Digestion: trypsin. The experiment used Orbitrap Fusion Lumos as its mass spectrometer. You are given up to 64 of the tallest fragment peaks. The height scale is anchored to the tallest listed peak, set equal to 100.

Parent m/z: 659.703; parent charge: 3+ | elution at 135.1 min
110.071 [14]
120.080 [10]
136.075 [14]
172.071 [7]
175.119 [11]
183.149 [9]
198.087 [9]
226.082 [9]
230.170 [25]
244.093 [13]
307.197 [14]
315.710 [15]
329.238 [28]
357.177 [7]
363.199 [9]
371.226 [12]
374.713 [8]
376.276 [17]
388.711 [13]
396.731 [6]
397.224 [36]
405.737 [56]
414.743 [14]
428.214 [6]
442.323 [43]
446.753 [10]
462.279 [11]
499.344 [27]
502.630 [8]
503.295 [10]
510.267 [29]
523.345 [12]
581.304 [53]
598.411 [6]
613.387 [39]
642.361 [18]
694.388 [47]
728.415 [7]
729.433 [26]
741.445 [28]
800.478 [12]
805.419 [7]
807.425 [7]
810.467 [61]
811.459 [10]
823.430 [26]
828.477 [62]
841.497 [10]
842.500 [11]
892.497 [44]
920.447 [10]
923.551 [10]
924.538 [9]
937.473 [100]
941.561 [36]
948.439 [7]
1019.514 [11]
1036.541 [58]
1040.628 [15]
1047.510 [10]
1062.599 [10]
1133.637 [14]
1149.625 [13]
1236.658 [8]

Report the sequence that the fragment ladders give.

The uncharged mass of the precursor at m/z 659.703 (3+) is 1976.087 Da.

y ladder from the C-terminus, baseline water + proton = 19.018:
y1 175.119: +156.101 = R
y3 363.199: +188.080 = perhaps G + M, or S + T (order unknown)
y4 510.267: +147.068 = F
y5 581.304: +71.037 = A
y6 694.388: +113.084 = L/I
y7 823.430: +129.042 = E
y8 937.473: +114.043 = N
y9 1036.541: +99.068 = V
y10 1149.625: +113.084 = L/I
y11 1236.658: +87.033 = S
From the final y ion to the full peptide (MH+): 740.44 = a gap of unknown composition

b fragments, read from the N-terminus, starting with one proton (1.007):
b1 329.238: +328.231 = V with the terminal +229.16
b2 442.323: +113.085 = L/I
b3 499.344: +57.021 = G
b4 613.387: +114.043 = N
b5 741.445: +128.058 = Q
b6 828.477: +87.032 = S
b7 941.561: +113.084 = L/I
b8 1040.628: +99.067 = V

Combined: [TMT6plex]-VLGNQSLVNELAF(188.080 Da)R. These steps give only the mass of each gap. Read L as L or I.

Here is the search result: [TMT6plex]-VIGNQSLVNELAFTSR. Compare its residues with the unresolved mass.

188.080: TS, 188.080 by calculation
Whole peptide: calculated 1976.089 Da, measured 1976.087.

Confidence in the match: very high, 99%
Fragment ions: {"y8+": 937.473, "b6+": 828.477, "b6-H2O+": 810.467, "y9+": 1036.541, "y5+": 581.304, "y6+": 694.388, "b2+": 442.323, "b4+": 613.387, "b7+": 941.561, "y4+": 510.267, "b5+": 741.445, "b1+": 329.238, "b3+": 499.344, "y7+": 823.430, "cleaved tag": 230.170, "b8+": 1040.628, "int NE": 244.093, "y10+": 1149.625, "a6+": 800.478, "y1+": 175.119, "y9-NH3+": 1019.514, "y8-NH3+": 920.447, "b7-H2O+": 923.551, "imm. F": 120.080, "b7-NH3+": 924.538, "int NE-H2O": 226.082, "y3+": 363.199, "y11+": 1236.658, "int GN": 172.071, "int NEL": 357.177, "y7-H2O+": 805.419, "int NELA": 428.214}